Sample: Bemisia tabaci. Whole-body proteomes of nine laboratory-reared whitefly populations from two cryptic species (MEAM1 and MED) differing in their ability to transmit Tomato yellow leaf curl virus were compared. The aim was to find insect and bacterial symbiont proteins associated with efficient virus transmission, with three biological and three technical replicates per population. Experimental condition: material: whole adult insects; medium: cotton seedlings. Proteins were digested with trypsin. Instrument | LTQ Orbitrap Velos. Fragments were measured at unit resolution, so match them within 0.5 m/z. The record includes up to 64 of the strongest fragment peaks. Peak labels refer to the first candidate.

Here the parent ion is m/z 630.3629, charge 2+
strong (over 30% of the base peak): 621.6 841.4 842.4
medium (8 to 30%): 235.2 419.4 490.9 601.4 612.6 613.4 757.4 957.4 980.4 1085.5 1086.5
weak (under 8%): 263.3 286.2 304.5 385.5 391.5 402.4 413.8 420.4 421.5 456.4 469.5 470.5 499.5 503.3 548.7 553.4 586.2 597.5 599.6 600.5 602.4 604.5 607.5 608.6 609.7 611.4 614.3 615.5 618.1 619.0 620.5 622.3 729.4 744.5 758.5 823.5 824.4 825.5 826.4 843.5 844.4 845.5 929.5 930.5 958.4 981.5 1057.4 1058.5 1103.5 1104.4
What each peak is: 235.2 = a2; 263.3 = b2; 419.4 = b3; 420.4 = b3 iso1; 503.3 = y4; 601.4 = a5; 611.4 = b5-H2O; 621.6 = precursor-H2O++; 757.4 = b6; 758.5 = b6 iso1; 823.5 = y7-H2O; 824.4 = y7-NH3; 825.5 = y7-NH3 iso1; 826.4 = b7-H2O; 841.4 = y7; 842.4 = y7 iso1; 844.4 = b7; 845.5 = b7 iso1; 929.5 = a8; 957.4 = b8; 958.4 = b8 iso1; 980.4 = y8-NH3; 981.5 = y8-NH3 iso1; 1085.5 = b9; 1086.5 = b9 iso1
Suggested sequence: YVRPIQSLQR, very strong
PTMs: none; Chemical formula: C56H94N18O15; Cleavages seen: 6 of 9; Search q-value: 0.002; Protein's organism: Bemisia tabaci; Measured neutral mass: 1258.711 Da